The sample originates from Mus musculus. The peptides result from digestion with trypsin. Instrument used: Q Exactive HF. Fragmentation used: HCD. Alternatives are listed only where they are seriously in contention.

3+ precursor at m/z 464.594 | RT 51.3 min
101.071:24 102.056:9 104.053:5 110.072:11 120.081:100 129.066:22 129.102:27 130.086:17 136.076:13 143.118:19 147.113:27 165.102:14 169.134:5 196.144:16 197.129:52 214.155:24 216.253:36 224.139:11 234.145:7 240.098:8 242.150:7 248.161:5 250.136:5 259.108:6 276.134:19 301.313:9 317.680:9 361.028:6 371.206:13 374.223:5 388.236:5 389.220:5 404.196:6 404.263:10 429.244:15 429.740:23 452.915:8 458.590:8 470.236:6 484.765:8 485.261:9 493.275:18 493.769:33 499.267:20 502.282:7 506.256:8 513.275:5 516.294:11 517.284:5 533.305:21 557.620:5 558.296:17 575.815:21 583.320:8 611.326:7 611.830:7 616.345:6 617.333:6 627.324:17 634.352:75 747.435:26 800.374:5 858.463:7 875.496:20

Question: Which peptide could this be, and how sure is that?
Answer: QIFQQLTERTK
Estimated confidence: 0.99
Other possibilities: nothing close

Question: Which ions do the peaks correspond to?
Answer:
| m/z | ion |
|---|---|
| 147.113 | y1+ +K |
| 248.161 | y2+ +T |
| 404.263 | y3+ +R |
| 533.305 | y4+ +E |
| 634.352 | y5+ +T |
| 317.680 | y5++ |
| 747.435 | y6+ +L |
| 374.223 | y6++ |
| 875.496 | y7+ +Q |
| 502.282 | y8++ +Q |
| 575.815 | y9++ +F |
| 242.150 | b2+ +QI |
| 389.220 | b3+ +F |
| 517.284 | b4+ +Q |
| 129.102 | y1-H2O+ |
| 130.086 | y1-NH3+ |
| 616.345 | y5-H2O+ |
| 617.333 | y5-NH3+ |
| 858.463 | y7-NH3+ |
| 429.244 | y7-H2O++ |
| 429.740 | y7-NH3++ |
| 493.275 | y8-H2O++ |
| 493.769 | y8-NH3++ |
| 224.139 | b2-H2O+ |
| 371.206 | b3-H2O+ |
| 499.267 | b4-H2O+ |
| 627.324 | b5-H2O+ |
| 101.071 | a1+ |
| 214.155 | a2+ |
| 458.590 | prec-H2O+++ |
| 276.134 | internal FQ |
| 404.196 | internal FQQ |
| 102.056 | E immonium |
| 120.081 | F immonium |

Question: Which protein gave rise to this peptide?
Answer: Tectonin beta-propeller repeat-containing protein 1 (Tecpr1, Q80VP0), residues 586 to 596.

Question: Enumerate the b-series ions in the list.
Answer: b2, b3 and b4.

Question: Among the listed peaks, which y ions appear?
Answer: y1, y2, y3, y4, y5, y6, y7, y8 and y9.